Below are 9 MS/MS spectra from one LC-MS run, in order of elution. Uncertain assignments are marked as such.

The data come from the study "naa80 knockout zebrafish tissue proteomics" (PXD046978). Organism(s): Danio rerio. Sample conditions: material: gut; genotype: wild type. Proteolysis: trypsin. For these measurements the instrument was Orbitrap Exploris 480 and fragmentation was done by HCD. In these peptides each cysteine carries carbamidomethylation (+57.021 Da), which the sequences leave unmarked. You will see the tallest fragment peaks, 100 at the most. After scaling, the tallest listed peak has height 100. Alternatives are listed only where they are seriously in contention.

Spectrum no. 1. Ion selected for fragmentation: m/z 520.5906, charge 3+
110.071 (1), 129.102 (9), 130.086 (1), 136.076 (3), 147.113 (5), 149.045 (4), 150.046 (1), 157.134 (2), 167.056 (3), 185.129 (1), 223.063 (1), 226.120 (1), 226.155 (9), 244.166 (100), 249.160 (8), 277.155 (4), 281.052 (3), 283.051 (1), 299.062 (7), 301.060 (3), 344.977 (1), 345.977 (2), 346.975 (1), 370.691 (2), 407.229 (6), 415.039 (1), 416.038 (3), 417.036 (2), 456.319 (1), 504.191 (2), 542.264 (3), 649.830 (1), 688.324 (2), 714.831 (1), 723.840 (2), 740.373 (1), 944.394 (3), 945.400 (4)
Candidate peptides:
- IATDSESHTTEIQK	tentative, 60%
Peaks accounted for: 110.07 is imm. H, 129.10 is y1-H2O, 130.09 is y1-NH3, 147.11 is y1, 157.13 is a2, 185.13 is b2, 688.32 is y12++, 714.83 is y13-H2O++, 723.84 is y13++

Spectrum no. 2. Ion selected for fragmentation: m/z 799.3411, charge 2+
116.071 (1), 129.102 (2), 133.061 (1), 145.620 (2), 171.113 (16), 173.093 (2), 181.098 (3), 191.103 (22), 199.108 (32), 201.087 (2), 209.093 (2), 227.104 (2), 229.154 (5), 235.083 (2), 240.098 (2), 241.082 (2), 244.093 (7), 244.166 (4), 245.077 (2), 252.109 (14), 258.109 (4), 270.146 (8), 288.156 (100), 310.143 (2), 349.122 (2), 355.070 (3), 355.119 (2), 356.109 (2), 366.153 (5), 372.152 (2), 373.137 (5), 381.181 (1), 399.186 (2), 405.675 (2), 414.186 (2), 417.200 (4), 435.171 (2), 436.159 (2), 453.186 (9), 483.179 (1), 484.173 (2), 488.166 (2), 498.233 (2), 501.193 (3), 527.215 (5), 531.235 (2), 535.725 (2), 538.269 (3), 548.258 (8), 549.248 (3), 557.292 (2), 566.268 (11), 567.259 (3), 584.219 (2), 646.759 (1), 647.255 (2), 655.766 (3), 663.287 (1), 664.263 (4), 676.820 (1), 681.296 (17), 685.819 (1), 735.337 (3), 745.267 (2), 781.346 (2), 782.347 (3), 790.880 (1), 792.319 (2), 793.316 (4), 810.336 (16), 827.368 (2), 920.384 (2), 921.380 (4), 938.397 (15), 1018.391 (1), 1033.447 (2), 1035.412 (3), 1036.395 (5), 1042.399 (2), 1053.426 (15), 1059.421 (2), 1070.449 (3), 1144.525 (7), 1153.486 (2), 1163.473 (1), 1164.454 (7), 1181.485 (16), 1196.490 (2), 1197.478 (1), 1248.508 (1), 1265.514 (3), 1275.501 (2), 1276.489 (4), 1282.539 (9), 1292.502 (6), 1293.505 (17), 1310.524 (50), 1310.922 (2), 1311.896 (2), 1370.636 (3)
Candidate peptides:
- NHNSIDEQDQEPTA	confident, 99%
Molecular formula: C63H96N20O29
Precursor mass error: +1.5 ppm
Intensity explained: 82%
Backbone bonds with an ion: 11 of 13
Order taken from the database: N1-H2, T13-A14
Peaks accounted for: 171.11 is internal PT-CO, 173.09 is y2-H2O, 181.10 is internal PT-H2O, 191.10 is y2, 199.11 is internal PT, 209.09 is internal EP-H2O, 227.10 is internal EP, 235.08 is b2-NH3, 240.10 is internal EQ-H2O, 244.09 is internal QD, 245.08 is internal DE, 252.11 is b2, 258.11 is internal EQ, 270.15 is y3-H2O, 288.16 is y3, 349.12 is b3-NH3, 366.15 is b3, 372.15 is internal QDQ, 373.14 is internal DEQ, 399.19 is y4-H2O, 405.68 is b7++, 417.20 is y4, 435.17 is b4-H2O, 436.16 is b4-NH3, 453.19 is b4, 488.17 is internal DEQD, 501.19 is internal EQDQ, 527.22 is b9++, 548.26 is b5-H2O, 549.25 is b5-NH3, 566.27 is b5, 646.76 is b11-H2O++, 647.26 is b11-NH3++, 655.77 is b11++, 663.29 is b6-H2O, 664.26 is b6-NH3, 681.30 is b6, 782.35 is a7, 793.32 is b7-NH3, 810.34 is b7, 920.38 is b8-H2O, 921.38 is b8-NH3, 938.40 is b8, 1035.41 is b9-H2O, 1036.40 is b9-NH3, 1053.43 is b9, 1153.49 is a10, 1163.47 is b10-H2O, 1164.45 is b10-NH3, 1181.49 is b10, 1282.54 is a11, 1293.51 is b11-NH3, 1310.52 is b11

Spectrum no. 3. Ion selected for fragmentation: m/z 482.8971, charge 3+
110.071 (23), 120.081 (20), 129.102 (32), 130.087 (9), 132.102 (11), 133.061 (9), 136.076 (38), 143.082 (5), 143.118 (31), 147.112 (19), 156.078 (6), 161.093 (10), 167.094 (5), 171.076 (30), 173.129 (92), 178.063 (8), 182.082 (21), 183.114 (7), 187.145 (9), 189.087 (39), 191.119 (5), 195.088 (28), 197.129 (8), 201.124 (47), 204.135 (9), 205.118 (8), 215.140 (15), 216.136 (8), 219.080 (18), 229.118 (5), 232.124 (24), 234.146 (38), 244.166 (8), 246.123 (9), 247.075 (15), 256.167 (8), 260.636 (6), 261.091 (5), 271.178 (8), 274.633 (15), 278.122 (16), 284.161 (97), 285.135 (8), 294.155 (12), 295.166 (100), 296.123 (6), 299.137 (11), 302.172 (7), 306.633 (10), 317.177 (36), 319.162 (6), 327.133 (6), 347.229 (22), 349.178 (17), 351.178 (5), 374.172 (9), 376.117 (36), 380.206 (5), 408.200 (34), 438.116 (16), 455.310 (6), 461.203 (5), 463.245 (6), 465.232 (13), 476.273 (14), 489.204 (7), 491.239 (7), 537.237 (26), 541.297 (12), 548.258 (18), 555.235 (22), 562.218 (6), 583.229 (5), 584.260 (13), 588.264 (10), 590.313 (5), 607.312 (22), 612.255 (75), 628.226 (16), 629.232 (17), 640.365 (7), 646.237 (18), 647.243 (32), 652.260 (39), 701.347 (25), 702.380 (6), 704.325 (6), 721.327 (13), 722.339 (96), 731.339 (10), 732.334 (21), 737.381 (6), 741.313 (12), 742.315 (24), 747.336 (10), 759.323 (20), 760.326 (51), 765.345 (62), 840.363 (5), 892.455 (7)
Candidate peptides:
- GHVGGM[Oxidation]GIDMEISK	confident, 99%
Molecular formula: C59H99N17O21S2
Precursor mass error: +3.6 ppm
Intensity explained: 31%
Backbone bonds with an ion: 12 of 13
Order taken from the database: G1-H2
Peaks accounted for: 110.07 is imm. H, 129.10 is y1-H2O, 130.09 is y1-NH3, 147.11 is y1, 167.09 is a2, 195.09 is b2, 216.14 is y2-H2O, 234.15 is y2, 278.12 is b6++, 294.16 is b3, 306.63 is b7++, 347.23 is y3, 351.18 is b4, 374.17 is internal MEI, 376.12 is internal DME, 380.21 is a5, 408.20 is b5, 476.27 is y4, 489.20 is internal IDME, 491.24 is b6-CH4SO, 548.26 is b7-CH4SO, 555.24 is b6, 584.26 is a7, 607.31 is y5, 612.26 is b7, 704.33 is y6-H2O, 722.34 is y6, 840.36 is b9, 892.46 is y8

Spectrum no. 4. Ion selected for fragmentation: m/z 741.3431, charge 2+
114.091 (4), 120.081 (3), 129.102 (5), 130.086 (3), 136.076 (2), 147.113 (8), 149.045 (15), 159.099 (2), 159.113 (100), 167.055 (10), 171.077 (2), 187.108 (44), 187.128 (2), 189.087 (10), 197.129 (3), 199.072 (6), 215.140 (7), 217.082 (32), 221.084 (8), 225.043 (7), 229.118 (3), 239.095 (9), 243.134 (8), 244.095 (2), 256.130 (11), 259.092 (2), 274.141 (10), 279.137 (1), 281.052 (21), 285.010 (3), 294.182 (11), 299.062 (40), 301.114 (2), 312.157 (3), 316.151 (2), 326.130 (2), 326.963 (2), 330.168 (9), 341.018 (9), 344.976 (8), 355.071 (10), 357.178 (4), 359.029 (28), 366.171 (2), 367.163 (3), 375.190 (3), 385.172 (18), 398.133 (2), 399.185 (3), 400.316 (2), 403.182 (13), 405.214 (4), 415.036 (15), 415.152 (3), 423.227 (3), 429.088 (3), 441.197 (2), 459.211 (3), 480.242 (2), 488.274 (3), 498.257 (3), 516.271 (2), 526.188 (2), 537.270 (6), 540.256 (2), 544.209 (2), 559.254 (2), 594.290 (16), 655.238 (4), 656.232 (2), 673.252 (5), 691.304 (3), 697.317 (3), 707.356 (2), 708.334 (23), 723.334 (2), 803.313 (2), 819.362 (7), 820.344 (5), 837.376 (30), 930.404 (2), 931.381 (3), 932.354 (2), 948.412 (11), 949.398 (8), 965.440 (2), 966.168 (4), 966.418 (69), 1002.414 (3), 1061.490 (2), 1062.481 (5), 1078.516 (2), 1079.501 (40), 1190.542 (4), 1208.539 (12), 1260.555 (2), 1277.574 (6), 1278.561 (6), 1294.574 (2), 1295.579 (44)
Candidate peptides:
- SVSEIEENGNQ[Deamidated]FK	fairly confident, 85%
- SVSEIEENGN[Deamidated]QFK	doubtful, 15%
Molecular formula: C62H96N16O26
Precursor mass error: +2.3 ppm
Intensity explained: 69%
Backbone bonds with an ion: 11 of 12
Order taken from the database: S1-V2
Peaks accounted for, assuming the first: 120.08 is imm. F, 129.10 is y1-H2O, 130.09 is y1-NH3, 147.11 is y1, 159.11 is a2, 187.11 is b2, 189.09 is internal SE-CO, 199.07 is internal SE-H2O, 215.14 is internal EI-CO, 217.08 is internal SE, 243.13 is internal EI, 244.10 is internal EN, 256.13 is b3-H2O, 259.09 is internal EE, 274.14 is b3, 294.18 is y2, 301.11 is internal ENG, 312.16 is internal SEI-H2O, 316.15 is internal VSE, 330.17 is internal SEI, 375.19 is a4, 385.17 is b4-H2O, 403.18 is b4, 405.21 is y3-H2O, 423.23 is y3, 459.21 is internal SEIE, 488.27 is a5, 498.26 is b5-H2O, 516.27 is b5, 537.27 is y4, 540.26 is y9++, 594.29 is y5, 691.30 is y6-NH3, 708.33 is y6, 819.36 is y7-H2O, 820.34 is y7-NH3, 837.38 is y7, 948.41 is y8-H2O, 949.40 is y8-NH3, 966.42 is y8, 1061.49 is y9-H2O, 1062.48 is y9-NH3, 1079.50 is y9, 1190.54 is y10-H2O, 1208.54 is y10, 1277.57 is y11-H2O, 1278.56 is y11-NH3, 1295.58 is y11

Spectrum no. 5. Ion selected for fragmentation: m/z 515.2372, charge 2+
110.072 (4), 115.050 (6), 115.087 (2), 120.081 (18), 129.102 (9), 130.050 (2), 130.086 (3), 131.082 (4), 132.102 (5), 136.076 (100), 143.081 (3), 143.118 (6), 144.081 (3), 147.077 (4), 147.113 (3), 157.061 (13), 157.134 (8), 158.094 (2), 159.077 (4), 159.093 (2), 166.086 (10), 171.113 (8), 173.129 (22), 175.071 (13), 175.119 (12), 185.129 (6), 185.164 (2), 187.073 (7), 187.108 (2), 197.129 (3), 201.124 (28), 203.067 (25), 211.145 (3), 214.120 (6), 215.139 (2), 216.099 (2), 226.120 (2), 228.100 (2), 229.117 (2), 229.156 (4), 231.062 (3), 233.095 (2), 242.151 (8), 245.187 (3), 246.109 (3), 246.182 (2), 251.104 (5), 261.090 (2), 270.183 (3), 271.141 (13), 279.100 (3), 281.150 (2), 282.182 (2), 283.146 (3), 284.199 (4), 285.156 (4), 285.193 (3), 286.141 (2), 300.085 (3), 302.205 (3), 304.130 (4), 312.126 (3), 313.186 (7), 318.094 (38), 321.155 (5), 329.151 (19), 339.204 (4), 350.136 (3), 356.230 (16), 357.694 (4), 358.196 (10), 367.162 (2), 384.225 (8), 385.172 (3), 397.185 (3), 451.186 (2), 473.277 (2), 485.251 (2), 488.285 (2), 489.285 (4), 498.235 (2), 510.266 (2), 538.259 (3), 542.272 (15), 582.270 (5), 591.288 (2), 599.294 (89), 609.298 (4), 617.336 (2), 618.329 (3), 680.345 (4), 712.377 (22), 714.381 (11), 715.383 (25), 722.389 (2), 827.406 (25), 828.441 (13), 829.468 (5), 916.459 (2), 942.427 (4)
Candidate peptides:
- SDDLGGFYR	confident, 99%
Molecular formula: C45H64N12O16
Precursor mass error: +3.4 ppm
Intensity explained: 53%
Backbone bonds with an ion: 7 of 8
Order taken from the database: F7-Y8
Peaks accounted for: 115.05 is internal GG, 120.08 is imm. F, 136.08 is imm. Y, 143.12 is internal LG-CO, 158.09 is y1-NH3, 171.11 is internal LG, 175.07 is a2, 175.12 is y1, 201.12 is internal DL-CO, 203.07 is b2, 229.12 is internal DL, 231.06 is internal DD, 286.14 is internal DLG, 300.09 is b3-H2O, 318.09 is b3, 321.16 is y2-NH3, 485.25 is y3, 542.27 is y4, 582.27 is y5-NH3, 599.29 is y5, 712.38 is y6, 827.41 is y7, 942.43 is y8

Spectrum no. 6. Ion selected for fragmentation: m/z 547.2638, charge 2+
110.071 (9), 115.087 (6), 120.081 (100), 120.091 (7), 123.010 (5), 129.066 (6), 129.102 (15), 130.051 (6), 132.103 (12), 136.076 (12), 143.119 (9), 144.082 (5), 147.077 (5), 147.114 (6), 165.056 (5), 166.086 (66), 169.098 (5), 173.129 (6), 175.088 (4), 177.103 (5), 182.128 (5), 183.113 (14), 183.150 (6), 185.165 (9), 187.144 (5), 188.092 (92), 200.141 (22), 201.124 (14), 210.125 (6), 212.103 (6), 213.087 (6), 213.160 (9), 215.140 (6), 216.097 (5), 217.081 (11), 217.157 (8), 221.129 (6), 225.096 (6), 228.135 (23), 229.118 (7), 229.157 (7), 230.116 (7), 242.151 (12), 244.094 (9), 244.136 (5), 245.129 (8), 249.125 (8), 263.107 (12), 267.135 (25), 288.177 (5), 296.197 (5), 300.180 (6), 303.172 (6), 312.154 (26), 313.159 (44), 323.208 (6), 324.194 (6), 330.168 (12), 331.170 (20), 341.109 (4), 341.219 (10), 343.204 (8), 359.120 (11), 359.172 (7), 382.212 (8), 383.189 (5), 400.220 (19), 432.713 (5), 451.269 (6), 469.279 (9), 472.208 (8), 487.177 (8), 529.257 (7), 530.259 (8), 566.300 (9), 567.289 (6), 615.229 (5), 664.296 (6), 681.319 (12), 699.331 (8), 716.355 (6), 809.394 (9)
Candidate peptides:
- QVIQDDQTF	confident, 99%
Molecular formula: C47H72N12O18
Precursor mass error: +3.9 ppm
Intensity explained: 35%
Backbone bonds with an ion: 6 of 8
Order taken from the database: Q1-V2
Peaks accounted for: 120.08 is imm. F, 166.09 is y1, 200.14 is a2, 210.13 is b2-H2O, 228.14 is b2, 249.13 is y2-H2O, 267.14 is y2, 323.21 is b3-H2O, 324.19 is b3-NH3, 341.22 is b3, 359.12 is internal QDD, 451.27 is b4-H2O, 469.28 is b4, 472.21 is internal IQDD, 487.18 is internal QDDQ, 566.30 is b5-H2O, 681.32 is b6-H2O, 699.33 is b6

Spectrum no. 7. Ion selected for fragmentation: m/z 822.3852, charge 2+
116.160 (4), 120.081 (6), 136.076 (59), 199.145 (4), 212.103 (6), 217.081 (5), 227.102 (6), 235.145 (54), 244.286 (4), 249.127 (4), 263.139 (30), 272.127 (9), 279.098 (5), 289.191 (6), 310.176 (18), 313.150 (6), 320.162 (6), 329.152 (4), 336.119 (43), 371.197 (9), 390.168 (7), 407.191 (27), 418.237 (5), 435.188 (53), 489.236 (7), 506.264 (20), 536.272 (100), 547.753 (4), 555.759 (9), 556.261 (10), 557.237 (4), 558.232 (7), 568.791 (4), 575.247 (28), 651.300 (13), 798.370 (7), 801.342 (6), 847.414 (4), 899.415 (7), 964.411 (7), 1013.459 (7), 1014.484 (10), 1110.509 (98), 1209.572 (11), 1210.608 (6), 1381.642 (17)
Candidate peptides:
- VYGDVPNTFDPEYK	confident, 99%
Molecular formula: C76H106N16O25
Precursor mass error: +2.6 ppm
Intensity explained: 80%
Backbone bonds with an ion: 10 of 13
Order taken from the database: V1-Y2, P11-E12, Y13-K14
Peaks accounted for: 120.08 is imm. F, 136.08 is imm. Y, 212.10 is internal PN, 227.10 is internal PE, 235.15 is a2, 263.14 is b2, 310.18 is y2, 313.15 is internal PNT, 320.16 is b3, 336.12 is internal YGD, 390.17 is internal PEY, 407.19 is a4, 435.19 is b4, 536.27 is y4, 555.76 is y9++, 556.26 is y9++ M+1, 575.25 is internal PNTFD, 651.30 is y5, 798.37 is y6, 899.42 is y7, 1013.46 is y8, 1110.51 is y9, 1209.57 is y10

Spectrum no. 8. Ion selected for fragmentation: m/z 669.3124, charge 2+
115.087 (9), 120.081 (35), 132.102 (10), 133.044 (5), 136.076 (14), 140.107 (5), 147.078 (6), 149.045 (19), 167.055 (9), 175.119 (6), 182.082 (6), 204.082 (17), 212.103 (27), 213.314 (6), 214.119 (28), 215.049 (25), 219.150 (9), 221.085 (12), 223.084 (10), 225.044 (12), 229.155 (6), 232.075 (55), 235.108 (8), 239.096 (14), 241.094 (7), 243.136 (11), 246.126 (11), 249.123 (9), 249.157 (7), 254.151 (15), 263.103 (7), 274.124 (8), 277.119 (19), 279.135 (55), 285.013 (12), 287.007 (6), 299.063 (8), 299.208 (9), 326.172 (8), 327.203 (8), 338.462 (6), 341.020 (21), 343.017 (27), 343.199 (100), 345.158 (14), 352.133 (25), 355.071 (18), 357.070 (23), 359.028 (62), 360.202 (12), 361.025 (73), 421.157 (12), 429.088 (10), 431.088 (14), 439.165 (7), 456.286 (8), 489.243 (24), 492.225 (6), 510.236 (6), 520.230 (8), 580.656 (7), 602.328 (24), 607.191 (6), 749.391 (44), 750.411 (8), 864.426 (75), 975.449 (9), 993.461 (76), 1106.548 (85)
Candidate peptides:
- ACLEDFIENAR	confident, 99%
Molecular formula: C56H88N16O20S
Precursor mass error: +1.6 ppm
Intensity explained: 35%
Backbone bonds with an ion: 8 of 10
Order taken from the database: A1-C2, N9-A10
Peaks accounted for: 120.08 is imm. F, 133.04 is imm. C(cam), 175.12 is y1, 204.08 is a2, 232.08 is b2, 345.16 is b3, 360.20 is y3, 489.24 is y4, 602.33 is y5, 749.39 is y6, 864.43 is y7, 975.45 is y8-H2O, 993.46 is y8, 1106.55 is y9

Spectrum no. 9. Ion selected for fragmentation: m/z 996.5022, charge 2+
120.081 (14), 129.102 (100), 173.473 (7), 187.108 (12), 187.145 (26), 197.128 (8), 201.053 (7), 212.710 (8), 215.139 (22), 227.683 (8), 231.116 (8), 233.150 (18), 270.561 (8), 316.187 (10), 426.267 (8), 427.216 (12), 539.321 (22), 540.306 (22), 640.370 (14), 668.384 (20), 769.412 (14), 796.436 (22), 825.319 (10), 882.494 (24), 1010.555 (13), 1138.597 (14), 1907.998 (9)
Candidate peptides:
- DVKPVTEIQQNGSDFTIT	fairly confident, 90%
Molecular formula: C86H138N22O32
Precursor mass error: +2.6 ppm
Intensity explained: 40%
Backbone bonds with an ion: 6 of 17
Order taken from the database: D1-V5, Q10-T16, I17-T18
Peaks accounted for: 120.08 is imm. F, 187.11 is a2, 215.14 is y2-H2O, 233.15 is y2, 316.19 is y3-H2O, 539.32 is b5, 540.31 is internal PVTEI, 640.37 is b6, 769.41 is b7, 882.49 is b8, 1010.56 is b9